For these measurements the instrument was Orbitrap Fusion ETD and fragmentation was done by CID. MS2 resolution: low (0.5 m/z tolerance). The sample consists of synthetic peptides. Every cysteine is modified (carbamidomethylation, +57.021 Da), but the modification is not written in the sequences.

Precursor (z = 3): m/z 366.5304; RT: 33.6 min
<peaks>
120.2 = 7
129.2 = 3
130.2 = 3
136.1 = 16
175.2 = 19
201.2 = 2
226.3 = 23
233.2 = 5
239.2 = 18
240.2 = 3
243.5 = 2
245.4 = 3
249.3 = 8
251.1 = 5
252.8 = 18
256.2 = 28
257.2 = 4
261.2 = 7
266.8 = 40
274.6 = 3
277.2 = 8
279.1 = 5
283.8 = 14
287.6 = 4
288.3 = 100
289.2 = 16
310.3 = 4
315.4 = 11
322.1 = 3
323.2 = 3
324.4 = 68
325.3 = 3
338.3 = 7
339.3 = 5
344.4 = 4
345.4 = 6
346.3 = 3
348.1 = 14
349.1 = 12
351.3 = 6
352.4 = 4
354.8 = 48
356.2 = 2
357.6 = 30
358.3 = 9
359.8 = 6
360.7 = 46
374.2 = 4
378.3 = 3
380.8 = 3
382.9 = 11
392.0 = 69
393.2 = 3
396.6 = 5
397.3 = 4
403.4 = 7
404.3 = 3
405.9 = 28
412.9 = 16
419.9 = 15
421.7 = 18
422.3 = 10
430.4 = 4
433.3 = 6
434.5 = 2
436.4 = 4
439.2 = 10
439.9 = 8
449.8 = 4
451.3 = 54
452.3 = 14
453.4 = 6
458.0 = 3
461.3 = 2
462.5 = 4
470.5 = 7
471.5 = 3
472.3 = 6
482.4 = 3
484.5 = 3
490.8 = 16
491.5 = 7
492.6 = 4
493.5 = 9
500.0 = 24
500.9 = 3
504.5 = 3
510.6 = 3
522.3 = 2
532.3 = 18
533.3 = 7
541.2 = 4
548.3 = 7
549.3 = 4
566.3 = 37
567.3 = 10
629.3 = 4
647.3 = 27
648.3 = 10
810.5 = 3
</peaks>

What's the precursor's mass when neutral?
Computed: 1096.569 Da. Method: (m/z − 1.00728) × 3.

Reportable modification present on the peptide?
None to report.

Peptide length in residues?
8 residues in total.

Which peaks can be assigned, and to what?
175.2 [y1+ +R], 288.3 [y2+ +L], 451.3 [y3+ +Y], 226.3 [y3++], 566.3 [y4+ +D], 283.8 [y4++], 348.1 [y5++ +E], 421.7 [y6++ +F], 500.0 [y7++ +R], 256.2 [b2+ +VR], 403.4 [b3+ +F], 532.3 [b4+ +E], 266.8 [b4++], 647.3 [b5+ +D], 324.4 [b5++], 810.5 [b6+ +Y], 405.9 [b6++], 490.8 [y7-H2O++], 239.2 [b2-NH3+], 315.4 [b5-H2O++], 360.7 [p-H2O+++], 120.2 [F immonium], 136.1 [Y immonium], 452.3 [y3+ isotope], 533.3 [b4+ isotope], 567.3 [y4+ isotope], 648.3 [b5+ isotope]

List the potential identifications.
VRFEDYLR
Posterior probability: 0.99

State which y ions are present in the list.
y1, y2, y3, y4, y5, y6 and y7.

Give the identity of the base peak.
The peak at m/z 288.3 is assigned to y2+, which represents the last 2 residues (LR), charge 1+.

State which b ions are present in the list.
b2, b3, b4, b5 and b6.

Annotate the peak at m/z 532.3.
The ion observed at m/z 532.3 is b4+. It represents the first 4 residues (VRFE), charge 1+.